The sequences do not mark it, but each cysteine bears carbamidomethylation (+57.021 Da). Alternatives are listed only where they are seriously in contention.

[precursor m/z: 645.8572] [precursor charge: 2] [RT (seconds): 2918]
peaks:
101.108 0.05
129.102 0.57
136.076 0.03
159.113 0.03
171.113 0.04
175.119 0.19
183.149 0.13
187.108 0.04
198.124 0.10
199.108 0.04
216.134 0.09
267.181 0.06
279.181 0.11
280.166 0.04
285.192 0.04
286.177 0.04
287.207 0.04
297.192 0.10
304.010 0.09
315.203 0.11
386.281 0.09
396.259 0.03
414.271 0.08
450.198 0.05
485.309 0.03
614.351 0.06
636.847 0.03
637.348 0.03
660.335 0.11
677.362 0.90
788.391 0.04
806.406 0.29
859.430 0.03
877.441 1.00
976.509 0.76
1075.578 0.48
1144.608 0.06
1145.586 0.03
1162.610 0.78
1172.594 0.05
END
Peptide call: KSVVAEPLYER
Confidence: confident, 99%
Modifications: none | Molecular formula: C58H95N15O18 | Precursor mass error: +1.5 ppm | Cleavages seen: 7 of 10 | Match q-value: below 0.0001 | Organism: Helicobacter cinaedi | Observed mass: 1289.700 Da | Residues the ladder does not order: P7-E10
Peaks accounted for: 101.108 a1, 136.076 immonium Y, 159.113 int SV-CO, 171.113 int VA, 175.119 y1, 187.108 int SV, 198.124 b2-H2O, 199.108 b2-NH3, 216.134 b2, 286.177 int SVV, 287.207 a3, 297.192 b3-H2O, 315.203 b3, 396.259 b4-H2O, 414.271 b4, 450.198 y3-NH3, 485.309 b5, 614.351 b6, 636.847 p-H2O++, 637.348 p-NH3++, 660.335 y5-NH3, 677.362 y5, 788.391 y6-H2O, 806.406 y6, 859.430 y7-H2O, 877.441 y7, 976.509 y8, 1075.578 y9, 1144.608 y10-H2O, 1145.586 y10-NH3, 1162.610 y10

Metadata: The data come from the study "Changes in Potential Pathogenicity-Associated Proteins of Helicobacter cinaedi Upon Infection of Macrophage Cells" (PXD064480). The sample under study is from Helicobacter cinaedi CCUG 18818 = ATCC BAA-847. The sample: strain: ATCC BAA-847. The protease used was trypsin. Acquisition was done on Q Exactive HF.